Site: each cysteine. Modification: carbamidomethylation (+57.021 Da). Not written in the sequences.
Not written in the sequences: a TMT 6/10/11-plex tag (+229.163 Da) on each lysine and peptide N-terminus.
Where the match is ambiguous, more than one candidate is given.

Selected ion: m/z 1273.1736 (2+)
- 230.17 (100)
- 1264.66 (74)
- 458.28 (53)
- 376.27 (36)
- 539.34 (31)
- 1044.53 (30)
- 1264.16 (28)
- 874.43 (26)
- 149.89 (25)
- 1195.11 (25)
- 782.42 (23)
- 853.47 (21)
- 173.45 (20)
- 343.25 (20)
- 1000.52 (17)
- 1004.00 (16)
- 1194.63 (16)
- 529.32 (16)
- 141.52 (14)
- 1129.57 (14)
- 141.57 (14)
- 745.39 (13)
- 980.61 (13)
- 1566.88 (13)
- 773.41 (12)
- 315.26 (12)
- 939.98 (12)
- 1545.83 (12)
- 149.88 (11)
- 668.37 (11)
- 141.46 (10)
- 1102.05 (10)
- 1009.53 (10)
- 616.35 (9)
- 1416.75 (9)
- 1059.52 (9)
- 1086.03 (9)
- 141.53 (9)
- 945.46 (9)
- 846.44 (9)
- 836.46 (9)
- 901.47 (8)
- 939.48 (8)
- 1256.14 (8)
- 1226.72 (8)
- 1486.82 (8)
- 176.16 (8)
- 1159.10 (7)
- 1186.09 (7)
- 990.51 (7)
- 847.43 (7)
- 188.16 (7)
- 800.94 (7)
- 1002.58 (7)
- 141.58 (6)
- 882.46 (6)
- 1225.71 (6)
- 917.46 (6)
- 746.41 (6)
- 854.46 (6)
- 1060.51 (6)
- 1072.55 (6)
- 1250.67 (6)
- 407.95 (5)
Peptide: IDASEEANKEFANEYK (high, 99%)
Molecular formula: C104[13C]12H180N23[15N]3O37
Calculated monoisotopic mass: 2544.3316 Da
Intensity explained: 68%
Order not fixed by the main ion series: none
Fragment matches:
- 230.17 (100) tag ion
- 1264.66 (74) precursor-NH3^2+
- 458.28 (53) b2
- 376.27 (36) y1
- 539.34 (31) y2
- 1044.53 (30) y14^2+
- 1264.16 (28) precursor-H2O^2+
- 874.43 (26) b6
- 149.89 (25) ?
- 1195.11 (25) ?
- 782.42 (23) y4
- 853.47 (21) y5
- 173.45 (20) ?
- 343.25 (20) b1
- 1000.52 (17) y6
- 1004.00 (16) b14^2+
- 1194.63 (16) ?
- 529.32 (16) b3
- 141.52 (14) ?
- 1129.57 (14) y7
- 141.57 (14) ?
- 745.39 (13) b5
- 980.61 (13) ?
- 1566.88 (13) ?
- 773.41 (12) b10^2+
- 315.26 (12) a1
- 939.98 (12) b13^2+ 13C
- 1545.83 (12) b10
- 149.88 (11) ?
- 668.37 (11) y3
- 141.46 (10) ?
- 1102.05 (10) y15^2+
- 1009.53 (10) ?
- 616.35 (9) b4
- 1416.75 (9) b9
- 1059.52 (9) b8
- 1086.03 (9) ?
- 141.53 (9) ?
- 945.46 (9) b7
- 846.44 (9) a6
- 836.46 (9) y10^2+
- 901.47 (8) ?
- 939.48 (8) b13^2+
- 1256.14 (8) ?
- 1226.72 (8) ?
- 1486.82 (8) y8
- 176.16 (8) ?
- 1159.10 (7) ?
- 1186.09 (7) ?
- 990.51 (7) ?
- 847.43 (7) ?
- 188.16 (7) ?
- 800.94 (7) y9^2+
- 1002.58 (7) ?
- 141.58 (6) ?
- 882.46 (6) b12^2+
- 1225.71 (6) ?
- 917.46 (6) ?
- 746.41 (6) ?
- 854.46 (6) ?
- 1060.51 (6) ?
- 1072.55 (6) ?
- 1250.67 (6) ?
- 407.95 (5) ?

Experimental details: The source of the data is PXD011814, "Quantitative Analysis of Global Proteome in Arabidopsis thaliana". Sample organism: Arabidopsis thaliana. The digest was prepared with trypsin. The spectra come from Q Exactive, and fragmentation was by HCD.